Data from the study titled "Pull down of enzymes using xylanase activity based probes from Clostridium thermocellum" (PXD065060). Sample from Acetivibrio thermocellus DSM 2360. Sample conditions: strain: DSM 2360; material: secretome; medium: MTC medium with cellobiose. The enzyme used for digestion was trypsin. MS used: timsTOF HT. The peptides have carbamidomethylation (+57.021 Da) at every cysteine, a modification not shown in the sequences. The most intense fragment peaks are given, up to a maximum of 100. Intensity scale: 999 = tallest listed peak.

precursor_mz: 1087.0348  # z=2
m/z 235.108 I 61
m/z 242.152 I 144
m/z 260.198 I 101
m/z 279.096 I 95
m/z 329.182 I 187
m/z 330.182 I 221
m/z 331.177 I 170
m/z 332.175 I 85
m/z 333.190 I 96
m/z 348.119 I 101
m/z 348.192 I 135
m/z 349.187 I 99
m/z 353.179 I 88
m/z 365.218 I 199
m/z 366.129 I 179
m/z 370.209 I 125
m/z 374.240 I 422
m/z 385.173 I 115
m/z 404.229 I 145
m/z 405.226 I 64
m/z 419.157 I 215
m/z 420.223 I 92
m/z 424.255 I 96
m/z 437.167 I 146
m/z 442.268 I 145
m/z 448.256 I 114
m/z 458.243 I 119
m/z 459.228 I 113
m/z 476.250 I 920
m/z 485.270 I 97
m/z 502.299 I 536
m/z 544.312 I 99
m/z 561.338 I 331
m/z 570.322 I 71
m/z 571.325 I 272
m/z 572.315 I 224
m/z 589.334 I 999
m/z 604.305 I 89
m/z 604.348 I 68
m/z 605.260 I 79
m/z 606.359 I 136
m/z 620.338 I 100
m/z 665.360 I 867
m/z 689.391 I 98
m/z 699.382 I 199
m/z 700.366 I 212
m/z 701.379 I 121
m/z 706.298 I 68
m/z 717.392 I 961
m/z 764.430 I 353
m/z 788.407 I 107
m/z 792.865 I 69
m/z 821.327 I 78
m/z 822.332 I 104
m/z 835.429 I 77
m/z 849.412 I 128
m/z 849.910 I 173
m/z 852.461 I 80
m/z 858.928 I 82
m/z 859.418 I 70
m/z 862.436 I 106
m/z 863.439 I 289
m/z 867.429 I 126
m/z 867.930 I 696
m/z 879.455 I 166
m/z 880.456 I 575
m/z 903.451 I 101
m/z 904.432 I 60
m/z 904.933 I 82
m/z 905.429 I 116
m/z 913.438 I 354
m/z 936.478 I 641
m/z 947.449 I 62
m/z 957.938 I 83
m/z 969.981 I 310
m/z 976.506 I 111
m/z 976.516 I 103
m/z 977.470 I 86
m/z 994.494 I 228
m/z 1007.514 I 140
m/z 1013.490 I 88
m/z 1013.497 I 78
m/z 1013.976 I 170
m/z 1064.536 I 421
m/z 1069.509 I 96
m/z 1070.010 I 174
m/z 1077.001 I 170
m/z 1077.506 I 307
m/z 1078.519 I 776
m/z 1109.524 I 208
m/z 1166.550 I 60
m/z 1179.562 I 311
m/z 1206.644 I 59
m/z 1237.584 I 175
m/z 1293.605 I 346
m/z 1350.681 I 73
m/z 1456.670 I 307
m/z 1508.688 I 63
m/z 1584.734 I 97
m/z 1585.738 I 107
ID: FSLQLQYNDGAGDVYQNIK, 99%
PTMs: none | Bond coverage: 17 of 18 | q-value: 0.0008 | Source protein: Beta-xylanase (Cthe_1838, A3DGI0) | Organism: Acetivibrio thermocellus | Measured neutral mass: 2172.055 Da | Stretches of unproven order: I18-K19
Fragment annotation:
y2: 260.20
y3: 374.24
y4: 502.30
y5: 665.36
y6: 764.43
y7: 879.46
y8: 936.48
y9: 1007.51
y10: 1064.54
y11: 1179.56
y12: 1293.61
y13: 1456.67
y14: 1584.73
y14^2: 792.87
y15^2: 849.41
y16^2: 913.44
y17^2: 969.98
y18^2: 1013.50
b2: 235.11
b3: 348.19
b4: 476.25
b5: 589.33
b6: 717.39
b7: 880.46
b8: 994.49
b9: 1109.52
b10: 1166.55
b11: 1237.58
b14: 1508.69
y4-NH3: 485.27
y16-H2O^2: 904.43
y16-NH3^2: 904.93
b3-H2O: 330.18
b4-H2O: 458.24
b4-NH3: 459.23
b5-H2O: 571.33
b6-H2O: 699.38
b6-NH3: 700.37
b8-NH3: 977.47
a4: 448.26
a5: 561.34
a7: 852.46
precursor-NH3^2: 1078.52
internal LQ: 242.15
internal SLQ: 329.18
internal QLQ: 370.21
internal SLQL: 442.27
y15^2+i: 849.91
y16-NH3^2+i: 905.43
y14+i: 1585.74